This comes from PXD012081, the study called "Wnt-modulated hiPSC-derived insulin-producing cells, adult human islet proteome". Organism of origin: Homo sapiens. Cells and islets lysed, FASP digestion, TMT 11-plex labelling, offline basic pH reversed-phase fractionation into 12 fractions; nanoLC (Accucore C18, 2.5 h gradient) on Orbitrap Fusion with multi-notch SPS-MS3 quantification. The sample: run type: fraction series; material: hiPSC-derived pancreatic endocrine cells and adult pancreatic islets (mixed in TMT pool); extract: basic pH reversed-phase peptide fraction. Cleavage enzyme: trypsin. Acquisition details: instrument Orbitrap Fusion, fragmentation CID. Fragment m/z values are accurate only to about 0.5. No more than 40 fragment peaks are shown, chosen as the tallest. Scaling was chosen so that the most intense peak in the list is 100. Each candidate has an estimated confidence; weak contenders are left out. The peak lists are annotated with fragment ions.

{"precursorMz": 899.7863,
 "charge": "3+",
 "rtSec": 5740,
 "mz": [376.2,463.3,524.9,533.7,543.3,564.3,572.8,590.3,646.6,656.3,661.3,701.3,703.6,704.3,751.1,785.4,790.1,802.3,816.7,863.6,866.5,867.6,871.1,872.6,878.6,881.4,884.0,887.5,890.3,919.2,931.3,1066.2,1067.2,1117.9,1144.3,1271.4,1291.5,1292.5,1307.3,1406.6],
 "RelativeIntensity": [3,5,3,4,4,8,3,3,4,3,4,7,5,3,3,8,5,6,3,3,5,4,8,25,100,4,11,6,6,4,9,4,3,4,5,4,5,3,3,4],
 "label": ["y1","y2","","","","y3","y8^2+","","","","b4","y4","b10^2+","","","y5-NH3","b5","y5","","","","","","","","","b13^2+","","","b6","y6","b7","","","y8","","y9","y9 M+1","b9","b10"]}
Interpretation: (tmt)-SESQEEM(ox)LQVFNVETHTSK(tmt)
Confidence: 99%
Calculated monoisotopic mass: 2696.3369 Da | Precursor mass error: +0.1 ppm | Share of listed intensity explained: 33% | Backbone bonds with an ion: 13 of 18 | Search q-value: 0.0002 | Protein: HEAT repeat-containing protein 1 (HEATR1, Q9H583) | Position in protein: 1490-1508 | Taxon: Homo sapiens | Precursor neutral mass: 2696.337 Da | Order taken from the database: S1-Q4, L8-Q9, N12-V13